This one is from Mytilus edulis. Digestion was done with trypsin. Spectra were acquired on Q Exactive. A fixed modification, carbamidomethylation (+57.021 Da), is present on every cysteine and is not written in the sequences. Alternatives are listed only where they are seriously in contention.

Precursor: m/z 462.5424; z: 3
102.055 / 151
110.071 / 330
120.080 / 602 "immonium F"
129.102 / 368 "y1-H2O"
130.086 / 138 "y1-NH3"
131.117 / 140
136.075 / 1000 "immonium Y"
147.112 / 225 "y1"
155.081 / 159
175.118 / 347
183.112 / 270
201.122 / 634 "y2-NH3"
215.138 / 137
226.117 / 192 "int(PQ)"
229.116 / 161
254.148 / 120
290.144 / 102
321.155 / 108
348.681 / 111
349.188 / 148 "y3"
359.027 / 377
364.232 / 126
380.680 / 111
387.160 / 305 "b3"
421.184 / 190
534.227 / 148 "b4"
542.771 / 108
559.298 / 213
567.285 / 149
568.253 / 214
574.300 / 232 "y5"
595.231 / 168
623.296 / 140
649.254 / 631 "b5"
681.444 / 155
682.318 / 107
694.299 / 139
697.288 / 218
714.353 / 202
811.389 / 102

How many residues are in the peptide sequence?
11 residues long.

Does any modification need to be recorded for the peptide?
Negative.

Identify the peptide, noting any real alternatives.
RDDFDYPQMAK [99%]

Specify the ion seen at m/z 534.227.
The signal at m/z 534.227 is annotated b4: the first 4 residues (RDDF), charge 1+.

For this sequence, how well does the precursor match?
Expected m/z 462.5433; deviation -2.0 ppm.